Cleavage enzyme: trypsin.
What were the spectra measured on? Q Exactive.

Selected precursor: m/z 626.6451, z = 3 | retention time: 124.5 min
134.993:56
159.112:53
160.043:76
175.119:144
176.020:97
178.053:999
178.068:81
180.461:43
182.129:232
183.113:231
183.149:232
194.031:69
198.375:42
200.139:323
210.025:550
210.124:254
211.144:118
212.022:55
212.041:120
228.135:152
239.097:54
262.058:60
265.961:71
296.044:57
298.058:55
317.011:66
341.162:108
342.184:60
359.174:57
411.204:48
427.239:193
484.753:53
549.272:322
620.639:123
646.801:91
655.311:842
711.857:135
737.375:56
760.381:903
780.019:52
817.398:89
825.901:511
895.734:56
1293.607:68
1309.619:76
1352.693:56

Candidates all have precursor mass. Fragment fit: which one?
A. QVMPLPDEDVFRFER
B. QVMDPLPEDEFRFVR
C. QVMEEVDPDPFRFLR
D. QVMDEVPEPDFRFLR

A fits best. b and y ion matches: 11 for A, 8 for B, 5 for C and 6 for D.

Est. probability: 0.99
Interpreted peaks: 175.119: y1, 427.239: y6^2, 484.753: y7^2, 549.272: y8^2, 1309.619: y10, 655.311: y10^2, 711.857: y11^2, 760.381: y12^2, 825.901: y13^2, 228.135: b2, 359.174: b3, 737.375: y5-NH3, 646.801: y10-NH3^2, 817.398: y13-NH3^2, 210.124: b2-H2O, 341.162: b3-H2O, 200.139: a2, 620.639: precursor-H2O^3, 183.149: int PL-CO, 211.144: int PL, 342.184: int MPL